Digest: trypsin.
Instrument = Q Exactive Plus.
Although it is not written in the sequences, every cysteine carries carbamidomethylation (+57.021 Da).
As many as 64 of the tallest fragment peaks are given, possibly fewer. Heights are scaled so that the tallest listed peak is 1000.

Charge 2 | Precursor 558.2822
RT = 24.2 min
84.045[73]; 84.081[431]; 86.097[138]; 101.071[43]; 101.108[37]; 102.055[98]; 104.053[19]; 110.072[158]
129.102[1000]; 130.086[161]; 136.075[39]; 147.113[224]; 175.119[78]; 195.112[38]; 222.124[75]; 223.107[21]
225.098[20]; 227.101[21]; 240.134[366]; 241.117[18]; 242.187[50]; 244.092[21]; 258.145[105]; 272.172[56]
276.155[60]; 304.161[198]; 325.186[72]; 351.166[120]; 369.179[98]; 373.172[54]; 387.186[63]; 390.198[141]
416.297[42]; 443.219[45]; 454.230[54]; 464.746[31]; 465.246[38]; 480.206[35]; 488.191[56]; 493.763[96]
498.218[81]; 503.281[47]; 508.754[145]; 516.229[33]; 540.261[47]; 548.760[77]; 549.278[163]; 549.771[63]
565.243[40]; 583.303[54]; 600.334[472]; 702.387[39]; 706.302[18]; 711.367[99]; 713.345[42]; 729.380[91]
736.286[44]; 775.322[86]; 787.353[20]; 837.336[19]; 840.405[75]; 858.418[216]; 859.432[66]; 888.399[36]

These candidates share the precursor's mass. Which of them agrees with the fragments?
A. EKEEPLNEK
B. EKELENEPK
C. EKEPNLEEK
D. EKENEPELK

A, which is EKEEPLNEK. Matching b and y ions: 12 for A, 6 for B, 9 for C and 6 for D.

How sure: very high
Peak annotations:
y1: 147.113
y2: 276.155
y3: 390.198
y4: 503.281
y5: 600.334
y6: 729.380
y7: 858.418
y8^2: 493.763
b2: 258.145
b3: 387.186
b4: 516.229
b7: 840.405
y1-H2O: 129.102
y1-NH3: 130.086
y3-NH3: 373.172
y5-NH3: 583.303
y6-H2O: 711.367
b2-H2O: 240.134
b2-NH3: 241.117
b3-H2O: 369.179
b4-H2O: 498.218
a1: 102.055
prec-H2O^2: 549.278
prec-NH3^2: 549.771
internal EP: 227.101
internal NE: 244.092
internal PLN: 325.186
internal EPLN: 454.230
imm E-H2O: 84.045
imm K-NH3: 84.081
imm L/I: 86.097
imm K: 101.108